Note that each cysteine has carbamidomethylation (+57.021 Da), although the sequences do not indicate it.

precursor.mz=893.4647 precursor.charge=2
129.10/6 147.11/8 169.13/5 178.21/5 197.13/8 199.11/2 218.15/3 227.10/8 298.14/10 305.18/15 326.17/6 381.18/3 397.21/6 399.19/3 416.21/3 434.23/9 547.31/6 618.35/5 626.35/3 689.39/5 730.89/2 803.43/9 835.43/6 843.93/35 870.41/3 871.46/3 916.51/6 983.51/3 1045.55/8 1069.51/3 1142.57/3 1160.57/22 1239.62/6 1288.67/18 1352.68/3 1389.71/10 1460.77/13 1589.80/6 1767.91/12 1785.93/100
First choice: VPEATKDELNAALESAK
Confidence: 0.99
Alternative assignments: none in contention
Modifications: none
Molecular formula: C76H128N20O29
Monoisotopic mass: 1784.9156 Da
Precursor error: -0.4 ppm
Explained intensity: 93%
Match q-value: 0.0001
Neutral mass: 1784.915 Da
Peak annotations:
1785.93 parent
843.93 y16 2+
1160.57 y11
1288.67 y12
305.18 y3
1460.77 y14
1389.71 y13
298.14 int. PEA
803.43 y8
434.23 y4
147.11 y1
197.13 b2
1045.55 y10
227.10 int. PE
1589.80 y15
1239.62 b12
129.10 y1-H2O
916.51 y9
397.21 b4
547.31 y5
835.43 y16-NH3 2+
326.17 b3
689.39 y7
618.35 y6
169.13 a2
416.21 y4-H2O
399.19 int. PEAT
626.35 b6
1142.57 y11-H2O
218.15 y2
870.41 b8
983.51 b9
730.89 y14 2+
199.11 int. PE-CO

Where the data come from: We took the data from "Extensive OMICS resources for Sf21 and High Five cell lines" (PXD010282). The study's record names Spodoptera frugiperda and Trichoplusia ni. Proteins were digested with trypsin. The peak lists were processed by MaxQuant, which moves fragments of known charge to their 1+ m/z.